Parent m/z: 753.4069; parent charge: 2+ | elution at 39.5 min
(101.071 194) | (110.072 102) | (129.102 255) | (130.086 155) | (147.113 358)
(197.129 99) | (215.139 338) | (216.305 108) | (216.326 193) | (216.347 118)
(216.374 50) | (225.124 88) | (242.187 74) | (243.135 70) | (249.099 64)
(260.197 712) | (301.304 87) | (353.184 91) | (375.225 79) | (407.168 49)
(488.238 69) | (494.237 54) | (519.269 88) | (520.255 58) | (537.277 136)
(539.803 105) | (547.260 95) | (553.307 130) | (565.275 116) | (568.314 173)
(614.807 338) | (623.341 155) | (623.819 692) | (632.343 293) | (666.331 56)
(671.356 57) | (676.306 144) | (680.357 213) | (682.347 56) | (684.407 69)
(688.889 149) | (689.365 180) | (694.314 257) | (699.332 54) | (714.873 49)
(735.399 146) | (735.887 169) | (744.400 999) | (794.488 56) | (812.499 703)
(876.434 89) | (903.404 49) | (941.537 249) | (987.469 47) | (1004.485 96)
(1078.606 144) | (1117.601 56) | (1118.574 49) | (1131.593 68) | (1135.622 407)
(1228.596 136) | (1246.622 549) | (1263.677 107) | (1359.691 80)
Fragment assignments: {"101.07": "Q immonium", "110.07": "H immonium", "129.10": "y1-H2O", "130.09": "y1-NH3", "147.11": "y1", "215.14": "a2", "225.12": "b2-H2O", "242.19": "y2-H2O", "243.14": "b2", "260.20": "y2", "353.18": "b3-H2O", "375.23": "y3", "537.28": "a5", "539.80": "y9^2+", "547.26": "b5-H2O", "553.31": "int PRIAD", "565.28": "b5", "568.31": "y10^2+", "614.81": "b11-H2O^2+", "623.34": "y11-H2O^2+", "623.82": "b11^2+", "632.34": "y11^2+", "671.36": "b12-H2O^2+", "676.31": "b6-H2O", "680.36": "b12^2+", "688.89": "y12^2+", "694.31": "b6", "744.40": "precursor-H2O^2+", "794.49": "y7-H2O", "812.50": "y7", "941.54": "y8", "1078.61": "y9", "1117.60": "y10-H2O", "1118.57": "y10-NH3", "1131.59": "b10", "1135.62": "y10", "1228.60": "b11-H2O", "1246.62": "b11", "1263.68": "y11", "1359.69": "b12"}
Peptide call: EIQGHEPRIADLK, 0.99
Modifications: none
Elemental formula: C65H108N20O21
Calculated monoisotopic mass: 1504.7998 Da
Error: -0.4 ppm
Backbone bonds with an ion: 9 of 12
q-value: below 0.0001
Order not shown by the fragments: P7-A10

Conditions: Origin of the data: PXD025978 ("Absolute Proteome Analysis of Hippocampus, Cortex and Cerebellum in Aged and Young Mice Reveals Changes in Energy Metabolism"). The biological source of the sample is Mus musculus. Sample details: strain: C57BL/10J; extract: SDS lysate, MED FASP LysC and trypsin digest. Digestion of the proteins employed trypsin. Fragmentation was carried out by HCD, with Q Exactive HF as the instrument.